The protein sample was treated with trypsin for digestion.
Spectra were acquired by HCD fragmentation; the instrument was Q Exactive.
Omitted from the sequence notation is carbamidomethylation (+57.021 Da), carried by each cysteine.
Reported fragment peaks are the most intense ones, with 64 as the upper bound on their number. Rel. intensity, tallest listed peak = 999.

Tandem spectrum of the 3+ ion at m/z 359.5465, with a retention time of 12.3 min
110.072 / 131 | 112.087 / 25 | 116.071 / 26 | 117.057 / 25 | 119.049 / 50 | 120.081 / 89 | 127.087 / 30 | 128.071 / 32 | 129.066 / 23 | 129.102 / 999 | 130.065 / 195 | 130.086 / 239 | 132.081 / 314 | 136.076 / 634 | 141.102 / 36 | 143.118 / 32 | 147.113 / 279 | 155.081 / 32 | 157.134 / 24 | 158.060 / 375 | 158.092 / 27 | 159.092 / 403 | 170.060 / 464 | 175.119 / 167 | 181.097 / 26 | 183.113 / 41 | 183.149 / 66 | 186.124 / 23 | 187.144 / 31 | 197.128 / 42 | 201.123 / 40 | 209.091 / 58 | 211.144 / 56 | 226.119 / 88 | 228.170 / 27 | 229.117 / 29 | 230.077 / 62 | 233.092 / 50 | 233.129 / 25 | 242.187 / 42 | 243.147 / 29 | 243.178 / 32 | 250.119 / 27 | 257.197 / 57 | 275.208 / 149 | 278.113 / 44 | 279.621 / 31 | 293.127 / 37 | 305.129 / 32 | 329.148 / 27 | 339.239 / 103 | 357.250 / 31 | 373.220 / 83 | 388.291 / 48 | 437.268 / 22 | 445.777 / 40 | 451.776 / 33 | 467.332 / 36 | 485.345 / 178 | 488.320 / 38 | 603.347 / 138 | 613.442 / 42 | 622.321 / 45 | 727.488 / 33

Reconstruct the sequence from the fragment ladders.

In neutral form, the 3+ precursor at m/z 359.5465 has a mass of 1075.618 Da.

y series, C-terminal end first, starting from the mass of water plus a proton (19.018):
y1 147.113: +128.095 = K
y2 275.208: +128.095 = K
y3 388.291: +113.083 = L/I
y4 485.345: +97.054 = P
y5 613.442: +128.097 = K
y6 727.488: +114.046 = N
Step from the final y ion to the whole peptide (MH+): 349.14 = perhaps W + Y (order unknown)

These steps get as far as [349.14]NKPLKK, leaving the gaps open. Mass does not tell L from I, so L stands for either.

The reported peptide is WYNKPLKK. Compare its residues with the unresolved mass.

WY weighs 349.143, for the gap of 349.14.
The peptide's calculated mass is 1075.618 Da.

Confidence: firm, 99%
Identified fragments: 129.102 y1-18 | 130.086 y1-17 | 136.076 imm Y | 147.113 y1 | 159.092 imm W | 243.178 y4(2+) | 257.197 y2-18 | 275.208 y2 | 339.239 int. KPL | 388.291 y3 | 437.268 y7-17(2+) | 445.777 y7(2+) | 467.332 y4-18 | 485.345 y4 | 613.442 y5 | 727.488 y6